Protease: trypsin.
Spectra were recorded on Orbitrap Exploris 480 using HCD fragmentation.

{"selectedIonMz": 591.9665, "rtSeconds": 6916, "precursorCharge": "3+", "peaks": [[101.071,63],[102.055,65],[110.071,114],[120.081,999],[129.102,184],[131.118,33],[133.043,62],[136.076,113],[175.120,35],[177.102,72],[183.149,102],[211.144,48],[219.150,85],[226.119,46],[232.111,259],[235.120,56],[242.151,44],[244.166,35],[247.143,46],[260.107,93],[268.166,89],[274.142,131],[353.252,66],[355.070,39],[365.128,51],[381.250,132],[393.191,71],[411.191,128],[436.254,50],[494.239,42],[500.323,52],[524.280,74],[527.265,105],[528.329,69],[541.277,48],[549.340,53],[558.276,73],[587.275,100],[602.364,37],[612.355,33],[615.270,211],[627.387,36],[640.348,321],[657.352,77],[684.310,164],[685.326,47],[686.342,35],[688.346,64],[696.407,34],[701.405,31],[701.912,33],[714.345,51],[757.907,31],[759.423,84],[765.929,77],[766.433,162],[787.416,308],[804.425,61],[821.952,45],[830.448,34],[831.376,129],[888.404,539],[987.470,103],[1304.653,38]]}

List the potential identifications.
C[Carbamidomethyl]VPIGLFVGFC[Carbamidomethyl]IHPTG (confident)

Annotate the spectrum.
  274.142 y3
  411.191 y4
  524.280 y5
  684.310 y6
  831.376 y7
  888.404 y8
  987.470 y9
  494.239 y9^2
  1304.653 y12
  757.907 y14^2
  260.107 b2
  527.265 b5
  640.348 b6
  787.416 b7
  393.191 y4-H2O
  133.043 a1
  232.111 a2
  612.355 a6
  759.423 a7
  183.149 int. PI-CO
  211.144 int. PI
  219.150 int. FV-CO
  235.120 int. HP
  247.143 int. FV
  268.166 int. PIG
  365.128 int. GFC[Carbamidomethyl]
  381.250 int. PIGL
  627.387 int. PIGLFV
  110.071 imm(H)
  120.081 imm(F)